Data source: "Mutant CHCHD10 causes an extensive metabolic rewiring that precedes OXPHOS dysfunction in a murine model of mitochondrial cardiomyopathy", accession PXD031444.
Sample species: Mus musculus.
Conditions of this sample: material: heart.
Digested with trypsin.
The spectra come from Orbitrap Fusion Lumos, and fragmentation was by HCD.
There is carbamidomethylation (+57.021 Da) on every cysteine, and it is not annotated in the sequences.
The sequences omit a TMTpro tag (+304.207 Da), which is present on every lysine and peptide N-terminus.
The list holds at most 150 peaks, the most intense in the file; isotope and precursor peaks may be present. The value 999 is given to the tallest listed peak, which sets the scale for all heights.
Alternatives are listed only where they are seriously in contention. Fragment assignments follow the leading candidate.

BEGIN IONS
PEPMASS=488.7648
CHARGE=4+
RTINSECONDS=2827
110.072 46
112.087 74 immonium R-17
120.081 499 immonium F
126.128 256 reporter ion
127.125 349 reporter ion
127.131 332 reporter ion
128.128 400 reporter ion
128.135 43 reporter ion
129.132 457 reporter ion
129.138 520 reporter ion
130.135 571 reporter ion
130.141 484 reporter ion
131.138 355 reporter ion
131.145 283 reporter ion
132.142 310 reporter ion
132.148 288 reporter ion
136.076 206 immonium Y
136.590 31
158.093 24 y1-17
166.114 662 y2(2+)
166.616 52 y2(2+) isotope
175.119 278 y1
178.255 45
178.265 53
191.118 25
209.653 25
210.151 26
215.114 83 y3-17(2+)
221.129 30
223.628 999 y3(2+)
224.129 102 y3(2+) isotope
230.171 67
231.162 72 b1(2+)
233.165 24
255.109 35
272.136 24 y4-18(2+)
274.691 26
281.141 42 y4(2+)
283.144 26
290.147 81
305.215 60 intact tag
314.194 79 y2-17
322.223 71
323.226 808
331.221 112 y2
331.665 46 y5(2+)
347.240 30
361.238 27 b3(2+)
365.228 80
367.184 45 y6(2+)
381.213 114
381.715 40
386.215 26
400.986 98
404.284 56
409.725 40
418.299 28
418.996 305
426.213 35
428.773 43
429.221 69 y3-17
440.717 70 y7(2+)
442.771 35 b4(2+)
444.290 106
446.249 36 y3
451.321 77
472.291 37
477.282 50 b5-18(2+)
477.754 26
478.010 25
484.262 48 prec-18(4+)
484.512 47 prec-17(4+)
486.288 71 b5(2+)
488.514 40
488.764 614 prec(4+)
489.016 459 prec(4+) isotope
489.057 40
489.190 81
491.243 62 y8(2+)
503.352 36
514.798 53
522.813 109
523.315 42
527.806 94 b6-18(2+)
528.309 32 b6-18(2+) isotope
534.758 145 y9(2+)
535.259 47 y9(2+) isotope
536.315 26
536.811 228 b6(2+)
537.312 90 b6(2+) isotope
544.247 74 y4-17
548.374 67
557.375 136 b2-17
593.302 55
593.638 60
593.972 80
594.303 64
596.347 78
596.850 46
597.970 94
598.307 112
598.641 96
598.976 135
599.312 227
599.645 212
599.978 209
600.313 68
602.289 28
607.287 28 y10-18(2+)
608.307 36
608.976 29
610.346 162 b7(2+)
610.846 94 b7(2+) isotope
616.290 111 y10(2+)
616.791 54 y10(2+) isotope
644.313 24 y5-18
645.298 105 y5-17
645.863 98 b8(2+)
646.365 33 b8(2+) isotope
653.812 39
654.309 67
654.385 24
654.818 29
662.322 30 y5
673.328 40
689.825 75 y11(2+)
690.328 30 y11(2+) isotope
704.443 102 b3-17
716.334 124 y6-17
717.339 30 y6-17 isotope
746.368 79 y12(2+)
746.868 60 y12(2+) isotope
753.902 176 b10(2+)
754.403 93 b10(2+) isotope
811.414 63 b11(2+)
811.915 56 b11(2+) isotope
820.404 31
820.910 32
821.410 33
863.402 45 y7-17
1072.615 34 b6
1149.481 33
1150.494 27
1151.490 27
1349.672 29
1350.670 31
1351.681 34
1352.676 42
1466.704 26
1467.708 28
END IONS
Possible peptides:
* RLFYSTFATDDRR (confidence 0.99)
Elemental formula: C81[13C]7H135N23[15N]2O25 | Mass error: +3.3 ppm | Share of listed intensity explained: 70% | Cleavages seen: 12 of 12 | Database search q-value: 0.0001